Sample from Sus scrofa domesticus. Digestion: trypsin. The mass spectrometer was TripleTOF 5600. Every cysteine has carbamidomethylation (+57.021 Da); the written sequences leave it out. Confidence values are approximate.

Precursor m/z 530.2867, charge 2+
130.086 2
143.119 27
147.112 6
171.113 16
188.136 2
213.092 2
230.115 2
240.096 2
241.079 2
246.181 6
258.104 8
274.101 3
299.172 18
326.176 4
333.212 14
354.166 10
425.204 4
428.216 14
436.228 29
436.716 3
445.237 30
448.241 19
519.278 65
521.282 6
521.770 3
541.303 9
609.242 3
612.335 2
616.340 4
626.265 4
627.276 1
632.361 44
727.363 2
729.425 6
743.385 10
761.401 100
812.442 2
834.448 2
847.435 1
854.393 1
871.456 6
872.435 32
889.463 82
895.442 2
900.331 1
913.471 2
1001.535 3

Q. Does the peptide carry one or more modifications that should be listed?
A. No.

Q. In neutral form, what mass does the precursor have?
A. First m/z − 1.00728, then × 2: 1058.559 Da.

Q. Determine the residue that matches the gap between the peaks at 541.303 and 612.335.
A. Difference 71.032, in line with alanine (A) (residue mass 71.037).

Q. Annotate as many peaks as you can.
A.
y1 +K	147.112
y2 +V	246.181
y3 +S	333.212
y4 +D	448.241
y5 +A	519.278
y6 +I	632.361
y7 +E	761.401
y8 +Q	889.463
y8++	445.237
b2 +GL	171.113
b3 +Q	299.172
b4 +E	428.216
b5 +I	541.303
b6 +A	612.335
b7 +D	727.363
b9 +SV	913.471
y1-NH3	130.086
y7-H2O	743.385
y8-H2O	871.456
y8-NH3	872.435
y8-H2O++	436.228
y8-NH3++	436.716
b9-H2O	895.442
a2	143.119
parent-H2O++	521.282
parent-NH3++	521.770
internal ADS	274.101

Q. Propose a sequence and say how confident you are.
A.
- GLQEIADSVK (prob. 99%)

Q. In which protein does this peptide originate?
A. Dihydrolipoamide acetyltransferase component of pyruvate dehydrogenase complex (A0A8D1H897), residues 384 to 393 (other genes whose proteins hold it: 26).

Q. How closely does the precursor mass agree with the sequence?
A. Taking 530.2877 as the calculated m/z, the error equals -1.8 ppm.

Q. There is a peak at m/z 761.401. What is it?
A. The peak at m/z 761.401 comes from y7, that is, the last 7 residues (EIADSVK), charge 1+.

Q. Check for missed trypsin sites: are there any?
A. The peptide contains none.